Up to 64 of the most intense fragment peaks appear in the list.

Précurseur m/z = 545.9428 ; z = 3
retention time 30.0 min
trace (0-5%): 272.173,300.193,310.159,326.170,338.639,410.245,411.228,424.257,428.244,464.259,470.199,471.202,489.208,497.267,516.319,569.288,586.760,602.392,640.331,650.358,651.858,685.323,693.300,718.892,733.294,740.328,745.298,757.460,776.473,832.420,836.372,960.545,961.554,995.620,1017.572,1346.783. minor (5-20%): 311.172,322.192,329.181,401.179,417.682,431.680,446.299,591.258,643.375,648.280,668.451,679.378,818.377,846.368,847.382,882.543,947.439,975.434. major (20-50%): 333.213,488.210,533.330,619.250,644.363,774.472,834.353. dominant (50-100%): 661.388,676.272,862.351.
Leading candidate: RDESMGWLQSIVSK (confidence 0.99)
PTMs: none; Intensity explained: 78%; Cleavages seen: 9 of 13; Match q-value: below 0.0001; Species: Myxococcus xanthus; Order taken from the database: R1-E3, V12-K14
Fragment ions:
mz,ion
333.213,y3
446.299,y4
533.330,y5
661.388,y6
774.472,y7
960.545,y8
1017.572,y9
401.179,b3
488.210,b4
619.250,b5
676.272,b6
338.639,b6²⁺
862.351,b7
431.680,b7²⁺
975.434,b8
643.375,y6-H2O
644.363,y6-NH3
322.192,y6-H2O²⁺
470.199,b4-H2O
586.760,b10-H2O²⁺
591.258,a5
648.280,a6
834.353,a7
947.439,a8
300.193,int SIV
311.172,int LQS-H2O
329.181,int LQS
961.554,y8 13C

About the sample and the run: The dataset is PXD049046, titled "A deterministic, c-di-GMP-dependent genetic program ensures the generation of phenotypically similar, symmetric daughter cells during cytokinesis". The sample was sourced from Myxococcus xanthus. Sample conditions: material: cells; treatment: biotin 100 µM and cephalexin 35 µg/ml; time: 4 h; medium: 1% CTT liquid medium; extract: streptavidin enrichment of biotinylated proteins, on-bead tryptic digest. The digesting enzyme was trypsin. MS2 spectra: HCD, acquired on Orbitrap Exploris 480.